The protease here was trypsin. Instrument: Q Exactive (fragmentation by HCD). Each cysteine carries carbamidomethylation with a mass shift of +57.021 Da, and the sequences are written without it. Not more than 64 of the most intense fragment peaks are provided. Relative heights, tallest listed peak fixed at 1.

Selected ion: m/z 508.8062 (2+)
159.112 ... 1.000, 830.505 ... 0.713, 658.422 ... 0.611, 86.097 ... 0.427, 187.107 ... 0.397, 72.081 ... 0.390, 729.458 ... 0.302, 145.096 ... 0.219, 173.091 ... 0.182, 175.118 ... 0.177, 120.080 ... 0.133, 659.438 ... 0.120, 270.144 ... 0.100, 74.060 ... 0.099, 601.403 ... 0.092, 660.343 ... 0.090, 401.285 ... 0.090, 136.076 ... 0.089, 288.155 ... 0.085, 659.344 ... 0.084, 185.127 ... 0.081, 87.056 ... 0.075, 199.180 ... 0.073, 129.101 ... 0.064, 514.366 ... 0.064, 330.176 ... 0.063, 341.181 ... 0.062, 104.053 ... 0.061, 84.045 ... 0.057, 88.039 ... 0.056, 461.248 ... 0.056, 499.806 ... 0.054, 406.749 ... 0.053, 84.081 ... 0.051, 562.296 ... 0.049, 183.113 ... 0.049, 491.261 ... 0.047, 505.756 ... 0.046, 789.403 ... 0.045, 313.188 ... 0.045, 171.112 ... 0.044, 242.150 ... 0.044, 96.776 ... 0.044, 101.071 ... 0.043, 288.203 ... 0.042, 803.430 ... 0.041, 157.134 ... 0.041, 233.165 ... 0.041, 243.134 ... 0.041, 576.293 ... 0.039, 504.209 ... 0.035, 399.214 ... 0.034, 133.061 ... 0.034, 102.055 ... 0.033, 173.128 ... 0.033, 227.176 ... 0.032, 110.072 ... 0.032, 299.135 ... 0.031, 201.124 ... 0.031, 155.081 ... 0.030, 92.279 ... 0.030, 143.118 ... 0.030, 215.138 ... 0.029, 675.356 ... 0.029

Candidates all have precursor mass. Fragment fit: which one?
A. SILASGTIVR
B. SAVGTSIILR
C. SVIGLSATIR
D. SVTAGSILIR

(D)
Compare the matched b and y ions: 2 for A, 5 for B, 4 for C and 10 for D.

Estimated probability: 99%
Assignments:
175.118  y1
288.203  y2
401.285  y3
514.366  y4
601.403  y5
658.422  y6
729.458  y7
830.505  y8
187.107  b2
288.155  b3
406.749  y8-H2O(2+)
270.144  b3-H2O
341.181  b4-H2O
159.112  a2
499.806  precursor-H2O(2+)
145.096  internal TA-CO
155.081  internal TA-H2O
173.091  internal TA
173.128  internal VT-CO
183.113  internal VT-H2O
199.180  internal IL-CO
201.124  internal VT
227.176  internal IL
72.081  imm. V
74.060  imm. T
86.097  imm. L/I